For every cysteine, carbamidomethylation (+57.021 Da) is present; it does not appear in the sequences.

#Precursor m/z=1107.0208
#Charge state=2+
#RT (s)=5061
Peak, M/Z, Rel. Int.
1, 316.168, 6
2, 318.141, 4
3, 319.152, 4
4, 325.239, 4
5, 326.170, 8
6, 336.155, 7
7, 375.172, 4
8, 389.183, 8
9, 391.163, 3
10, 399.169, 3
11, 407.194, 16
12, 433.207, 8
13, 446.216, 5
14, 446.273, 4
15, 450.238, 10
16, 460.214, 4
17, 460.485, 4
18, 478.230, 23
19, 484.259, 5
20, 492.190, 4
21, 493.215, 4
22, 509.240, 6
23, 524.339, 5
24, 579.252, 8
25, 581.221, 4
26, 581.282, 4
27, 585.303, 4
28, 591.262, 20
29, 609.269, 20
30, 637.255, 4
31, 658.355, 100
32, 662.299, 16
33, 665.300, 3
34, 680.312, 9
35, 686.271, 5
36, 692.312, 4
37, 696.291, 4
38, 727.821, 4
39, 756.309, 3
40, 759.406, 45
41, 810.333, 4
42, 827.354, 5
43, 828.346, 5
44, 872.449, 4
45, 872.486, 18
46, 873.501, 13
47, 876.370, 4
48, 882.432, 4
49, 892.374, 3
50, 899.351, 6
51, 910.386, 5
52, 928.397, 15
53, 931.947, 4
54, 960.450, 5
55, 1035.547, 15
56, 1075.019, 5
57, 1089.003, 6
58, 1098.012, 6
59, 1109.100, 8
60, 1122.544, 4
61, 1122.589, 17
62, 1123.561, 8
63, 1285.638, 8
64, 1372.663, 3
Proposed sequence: ATYAAMAM[+15.9949]TYSYLTPDLWK - 0.99
PTMs: oxidation on M8
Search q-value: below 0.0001
Neutral mass: 2212.027 Da
Order not fixed by the main ion series: A1-Y3, P15-D16, L17-K19
Explained peaks: y2-NH3+ at 316.168; b3-H2O+ at 318.141; PDL internal at 326.170; b3+ at 336.155; b4-H2O+ at 389.183; b4+ at 407.194; y3+ at 446.273; a5+ at 450.238; b5-H2O+ at 460.214; b5+ at 478.230; b6-H2O+ at 591.262; b6+ at 609.269; y5+ at 658.355; b7-H2O+ at 662.299; b7+ at 680.312; y6+ at 759.406; b8+ at 827.354; y7+ at 872.486; b9-H2O+ at 910.386; b9+ at 928.397; y8+ at 1035.547; precursor-CH4SO++ at 1075.019; precursor-H2O++ at 1098.012; y9+ at 1122.589; y10+ at 1285.638

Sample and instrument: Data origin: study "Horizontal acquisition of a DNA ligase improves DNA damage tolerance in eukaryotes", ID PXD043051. Taxon: Adineta vaga. The sample: material: whole animal soluble protein extract. The digesting enzyme was trypsin. Which instrument? timsTOF Pro.